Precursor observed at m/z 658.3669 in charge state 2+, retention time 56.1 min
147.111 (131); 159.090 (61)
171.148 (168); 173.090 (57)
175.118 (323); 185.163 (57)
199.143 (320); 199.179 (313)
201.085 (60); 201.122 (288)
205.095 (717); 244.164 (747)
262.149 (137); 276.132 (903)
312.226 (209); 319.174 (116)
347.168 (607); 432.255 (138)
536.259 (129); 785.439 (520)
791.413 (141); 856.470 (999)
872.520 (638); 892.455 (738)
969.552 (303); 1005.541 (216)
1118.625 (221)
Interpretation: FGAAIAEEGLLPK
ID confidence: firm
Competing matches: n/a
Modified residues: none
Elemental formula: C61H98N14O18
Theoretical neutral mass: 1314.7184 Da
Explained intensity: 56%
Backbone bonds with an ion: 7 of 12
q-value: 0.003
Residues whose order the peaks leave open: F1-G2, E7-L11
Peak assignments:
ion	m/z
y1	147.111
int AE-CO	173.090
int AE	201.085
b2	205.095
y2	244.164
b3	276.132
a4	319.174
b4	347.168
y7	785.439
y8	856.470
y9	969.552

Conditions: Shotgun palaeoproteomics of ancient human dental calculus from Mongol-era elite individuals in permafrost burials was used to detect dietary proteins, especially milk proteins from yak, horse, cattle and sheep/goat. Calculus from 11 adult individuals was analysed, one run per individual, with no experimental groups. Recorded for this sample: organism: Homo sapiens; material: dental calculus (archaeological); extract: SP3 protein extraction, trypsin digest. The protease here was trypsin.